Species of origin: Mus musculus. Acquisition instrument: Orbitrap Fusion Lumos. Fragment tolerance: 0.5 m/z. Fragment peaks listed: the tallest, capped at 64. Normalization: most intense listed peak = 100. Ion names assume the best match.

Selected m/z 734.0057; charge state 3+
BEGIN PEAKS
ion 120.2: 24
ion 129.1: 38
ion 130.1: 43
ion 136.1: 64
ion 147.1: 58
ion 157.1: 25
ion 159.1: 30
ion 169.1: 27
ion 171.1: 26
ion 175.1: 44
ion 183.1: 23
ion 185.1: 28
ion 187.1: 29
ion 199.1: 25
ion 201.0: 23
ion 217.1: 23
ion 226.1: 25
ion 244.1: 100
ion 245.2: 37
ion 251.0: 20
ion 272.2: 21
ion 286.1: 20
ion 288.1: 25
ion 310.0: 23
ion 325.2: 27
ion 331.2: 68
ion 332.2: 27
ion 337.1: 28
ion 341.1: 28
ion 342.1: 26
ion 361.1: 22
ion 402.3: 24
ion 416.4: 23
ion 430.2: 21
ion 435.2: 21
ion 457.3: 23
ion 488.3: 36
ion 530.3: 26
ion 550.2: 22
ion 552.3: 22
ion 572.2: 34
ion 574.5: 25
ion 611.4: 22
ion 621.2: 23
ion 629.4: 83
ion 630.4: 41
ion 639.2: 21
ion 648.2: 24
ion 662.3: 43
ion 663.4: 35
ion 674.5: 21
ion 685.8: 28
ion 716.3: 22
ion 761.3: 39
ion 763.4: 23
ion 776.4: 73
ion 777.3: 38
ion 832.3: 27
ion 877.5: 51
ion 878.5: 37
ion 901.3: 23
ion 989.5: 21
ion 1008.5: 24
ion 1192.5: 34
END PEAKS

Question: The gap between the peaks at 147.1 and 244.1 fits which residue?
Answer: The residue matching the gap of 97.0 is proline (P), residue mass 97.1.

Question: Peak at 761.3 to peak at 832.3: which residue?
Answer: The match is alanine (A): gap 71.0, residue mass 71.0.

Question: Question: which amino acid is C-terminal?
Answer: K, that is, lysine.

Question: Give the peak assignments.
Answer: y1 +K (147.1); y2 +P (244.1); y3 +S (331.2); y4 +A (402.3); y6 +GL (572.2); y7 +G (629.4); y8 +F (776.4); y9 +T (877.5); y10 +M (1008.5); b4 (435.2); b8 (761.3); b9 +A (832.3); b13 (1192.5); b14(2+) +M (662.3); y1-18 (129.1); y1-17 (130.1); y2-18 (226.1); y7-18 (611.4); b10-18 (901.3); b12-18(2+) (530.3); a2 (183.1); immonium F (120.2); y7 iso1 (630.4); y8 iso1 (777.3)

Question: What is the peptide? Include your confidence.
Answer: IPGS[+79.9663]PSAAASSADMTFGGLASPK (0.95)

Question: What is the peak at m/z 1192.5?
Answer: m/z 1192.5 = b13; the first 13 residues (IPGSPSAAASSAD), charge 1+.